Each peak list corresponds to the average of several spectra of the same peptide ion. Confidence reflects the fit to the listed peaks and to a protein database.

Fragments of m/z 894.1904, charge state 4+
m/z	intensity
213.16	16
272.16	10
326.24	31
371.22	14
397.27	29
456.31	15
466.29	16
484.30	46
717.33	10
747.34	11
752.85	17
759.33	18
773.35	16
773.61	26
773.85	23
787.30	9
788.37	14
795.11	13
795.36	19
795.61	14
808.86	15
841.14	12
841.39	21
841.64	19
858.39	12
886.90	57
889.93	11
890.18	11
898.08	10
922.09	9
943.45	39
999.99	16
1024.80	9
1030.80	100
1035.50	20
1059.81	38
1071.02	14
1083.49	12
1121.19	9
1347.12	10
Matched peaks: 747.34 = y(6); 759.33 = y(12)(2+); 808.86 = y(13)(2+); 858.39 = y(14)(2+); 886.90 = y(15)(2+); 943.45 = y(16)(2+); 999.99 = y(17)(2+); 1035.50 = y(18)(2+); 1071.02 = y(19)(2+); 898.08 = y(24)(3+); 1030.80 = y(28)(3+); 1059.81 = y(29)(3+); 1083.49 = y(30)(3+); 1121.19 = y(31)(3+); 841.14 = y(31)(4+); 213.16 = b(2); 326.24 = b(3); 397.27 = b(4); 484.30 = b(5); 466.29 = b(5)-18; 456.31 = a(5); 889.93 = prec-17(4+); 272.16 = LAS internal; 371.22 = VLAS internal; 841.39 = y(31)(4+) M+1; 841.64 = y(31)(4+) M+2; 890.18 = prec-17(4+) M+1
Top hit: LVLASPETATDGDYAAILGVVGHEYFHNWTGNR
Estimated confidence: 90%
PTMs: none; Calculated monoisotopic mass: 3572.7324 Da; Backbone bonds with an ion: 14 of 32; Order not fixed by the main ion series: L1-V2, P6-A9, T10-Y14, G22-H27, N28-R33

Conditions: The material is from Zea mays. The peptide ions were fragmented by CID.